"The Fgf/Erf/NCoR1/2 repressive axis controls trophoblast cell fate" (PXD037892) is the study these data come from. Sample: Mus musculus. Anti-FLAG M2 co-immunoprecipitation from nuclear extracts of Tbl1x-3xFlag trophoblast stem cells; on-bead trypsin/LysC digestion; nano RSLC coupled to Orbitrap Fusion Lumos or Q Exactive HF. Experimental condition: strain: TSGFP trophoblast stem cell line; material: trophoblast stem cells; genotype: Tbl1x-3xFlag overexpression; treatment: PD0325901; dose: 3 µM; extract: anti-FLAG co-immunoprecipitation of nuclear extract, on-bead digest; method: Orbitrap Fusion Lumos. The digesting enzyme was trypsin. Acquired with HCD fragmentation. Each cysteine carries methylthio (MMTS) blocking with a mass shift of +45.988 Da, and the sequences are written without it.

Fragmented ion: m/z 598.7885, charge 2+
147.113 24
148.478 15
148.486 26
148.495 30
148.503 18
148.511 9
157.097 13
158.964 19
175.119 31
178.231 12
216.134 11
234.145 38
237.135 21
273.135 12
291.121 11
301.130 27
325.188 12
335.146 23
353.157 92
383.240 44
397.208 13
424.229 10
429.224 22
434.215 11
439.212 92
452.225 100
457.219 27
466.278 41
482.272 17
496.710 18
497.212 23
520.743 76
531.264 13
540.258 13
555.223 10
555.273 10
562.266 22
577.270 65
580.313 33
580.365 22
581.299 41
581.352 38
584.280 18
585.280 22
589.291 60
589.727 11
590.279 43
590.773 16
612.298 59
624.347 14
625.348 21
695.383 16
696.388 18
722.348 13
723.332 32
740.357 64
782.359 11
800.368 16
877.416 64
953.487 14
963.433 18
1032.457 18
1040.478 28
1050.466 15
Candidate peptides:
* GVYHQGGTYSK	0.99
Formula: C53H77N15O17
Precursor mass error: +0.2 ppm
Intensity explained: 40%
Backbone bonds with an ion: 8 of 10
Source protein: Fibrinogen gamma chain (Fgg, Q8VCM7)
Location: 371-381
Observed mass: 1195.562 Da
Peak assignments:
147.11 y1+
157.10 b2+
216.13 y2-H2O+
234.15 y2+
397.21 y3+
429.22 a4+
439.21 y8++
457.22 b4+
520.74 y9++
555.27 y5+
585.28 b5+
590.28 prec-NH3++
612.30 y6+
722.35 y7-H2O+
723.33 y7-NH3+
740.36 y7+
782.36 b8-H2O+
800.37 b8+
877.42 y8+
963.43 b9+
1032.46 b10-H2O+
1040.48 y9+
1050.47 b10+